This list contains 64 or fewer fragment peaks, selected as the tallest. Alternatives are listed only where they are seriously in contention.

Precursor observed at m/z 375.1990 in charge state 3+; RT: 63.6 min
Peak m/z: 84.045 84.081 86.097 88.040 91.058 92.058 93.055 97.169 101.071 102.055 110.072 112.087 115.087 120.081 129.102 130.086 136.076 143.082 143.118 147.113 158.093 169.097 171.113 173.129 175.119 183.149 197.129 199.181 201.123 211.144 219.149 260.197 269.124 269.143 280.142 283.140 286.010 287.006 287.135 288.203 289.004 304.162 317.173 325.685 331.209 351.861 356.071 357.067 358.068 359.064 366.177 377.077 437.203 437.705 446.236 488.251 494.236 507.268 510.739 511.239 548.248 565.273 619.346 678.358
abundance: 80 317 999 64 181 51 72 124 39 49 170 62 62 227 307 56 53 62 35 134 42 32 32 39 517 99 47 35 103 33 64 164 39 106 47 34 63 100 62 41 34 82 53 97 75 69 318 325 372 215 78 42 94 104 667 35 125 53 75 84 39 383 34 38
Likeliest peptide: DIHQALAAER 99%
Chemical formula: C47H78N16O16
Bonds covered: 6 of 9
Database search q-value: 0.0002
Stretches of unproven order: D1-H3
Fragment assignments:
ion	m/z
E-H2O immonium	84.05
L/I immonium	86.10
a1	88.04
Q immonium	101.07
E immonium	102.06
H immonium	110.07
R-NH3 immonium	112.09
internal-AA-CO	115.09
internal-AA	143.08
y1-NH3	158.09
y1	175.12
a2	201.12
b5^2	283.14
y2-NH3	287.14
y2	304.16
b3	366.18
y4	446.24
b4	494.24
b5-NH3	548.25
b5	565.27
b6	678.36

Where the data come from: This one is from Drosophila melanogaster. Experimental condition: strain: S2R+; material: cells; genotype: control knockdown (lacZ dsRNA). Proteolytic enzyme: trypsin. Acquisition: HCD on Q Exactive Plus.